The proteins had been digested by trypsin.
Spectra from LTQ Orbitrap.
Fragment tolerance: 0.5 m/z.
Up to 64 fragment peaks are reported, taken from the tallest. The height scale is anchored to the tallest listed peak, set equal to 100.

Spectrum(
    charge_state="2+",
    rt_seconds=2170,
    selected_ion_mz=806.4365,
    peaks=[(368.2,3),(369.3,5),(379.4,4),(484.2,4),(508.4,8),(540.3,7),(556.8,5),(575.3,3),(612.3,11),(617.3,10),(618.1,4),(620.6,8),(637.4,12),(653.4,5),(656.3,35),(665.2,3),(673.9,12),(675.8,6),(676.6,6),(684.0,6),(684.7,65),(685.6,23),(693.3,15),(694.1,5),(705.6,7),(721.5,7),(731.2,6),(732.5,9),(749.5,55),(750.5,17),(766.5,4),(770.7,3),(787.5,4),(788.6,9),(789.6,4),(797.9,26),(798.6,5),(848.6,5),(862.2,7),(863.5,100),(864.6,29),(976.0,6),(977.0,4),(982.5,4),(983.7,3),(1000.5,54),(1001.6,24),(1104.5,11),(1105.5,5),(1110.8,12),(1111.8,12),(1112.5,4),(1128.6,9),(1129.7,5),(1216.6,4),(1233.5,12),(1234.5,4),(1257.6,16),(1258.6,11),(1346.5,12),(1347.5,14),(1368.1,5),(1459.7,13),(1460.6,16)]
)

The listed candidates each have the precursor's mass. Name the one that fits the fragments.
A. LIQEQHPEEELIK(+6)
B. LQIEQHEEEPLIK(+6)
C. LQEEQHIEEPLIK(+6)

A (LIQEQHPEEELIK(+6)). b and y ions matched to peaks: 18 for A, 15 for B and 11 for C.

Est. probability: 99%
Peak assignments:
379.4  y3
484.2  b4
508.4  y4
612.3  b5
617.3  b10++
637.4  y5
673.9  b11++
693.3  y11++
749.5  b6 or y12++
766.5  y6
863.5  y7
864.6  y7 iso1
982.5  y8-H2O
1000.5  y8
1001.6  y8 iso1
1104.5  b9
1105.5  b9 iso1
1128.6  y9
1129.7  y9 iso1
1216.6  b10-NH3
1233.5  b10
1234.5  b10 iso1
1257.6  y10
1258.6  y10 iso1
1459.7  b12